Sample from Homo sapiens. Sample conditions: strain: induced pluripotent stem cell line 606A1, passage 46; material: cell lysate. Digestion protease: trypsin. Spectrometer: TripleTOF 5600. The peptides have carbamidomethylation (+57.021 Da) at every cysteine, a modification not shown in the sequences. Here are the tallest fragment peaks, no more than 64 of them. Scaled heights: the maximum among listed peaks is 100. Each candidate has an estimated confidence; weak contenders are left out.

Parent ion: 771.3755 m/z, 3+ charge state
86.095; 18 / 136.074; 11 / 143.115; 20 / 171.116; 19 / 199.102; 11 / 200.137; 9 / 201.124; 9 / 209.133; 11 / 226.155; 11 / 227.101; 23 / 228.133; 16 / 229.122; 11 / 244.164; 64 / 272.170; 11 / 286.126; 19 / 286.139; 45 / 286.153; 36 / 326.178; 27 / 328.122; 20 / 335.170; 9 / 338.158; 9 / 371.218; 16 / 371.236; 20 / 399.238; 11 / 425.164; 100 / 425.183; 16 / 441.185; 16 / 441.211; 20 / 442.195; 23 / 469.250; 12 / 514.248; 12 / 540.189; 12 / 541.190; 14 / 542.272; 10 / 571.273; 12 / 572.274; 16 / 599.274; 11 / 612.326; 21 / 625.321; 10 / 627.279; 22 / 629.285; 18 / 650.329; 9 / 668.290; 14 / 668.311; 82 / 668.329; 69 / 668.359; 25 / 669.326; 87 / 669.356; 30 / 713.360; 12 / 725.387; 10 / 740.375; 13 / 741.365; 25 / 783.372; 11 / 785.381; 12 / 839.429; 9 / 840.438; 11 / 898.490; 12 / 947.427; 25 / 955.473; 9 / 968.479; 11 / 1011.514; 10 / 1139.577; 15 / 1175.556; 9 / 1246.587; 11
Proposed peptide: SLQQDTAPSRLGTSSGGDPGGAPR
Match probability: 45%
Other contenders: GLDIPEVDWIVQYDPPDDPK as its M+1 isotope 25%
Measured neutral mass: 2311.105 Da
Assignments under the best match:
mz,ion
272.170,y2
669.326,y7
335.170,y7++
783.372,y9
201.124,b2
572.274,b5
326.178,y3-NH3
669.356,b13-H2O++
713.360,b14-NH3++
785.381,b16-NH3++
86.095,Imm-L/I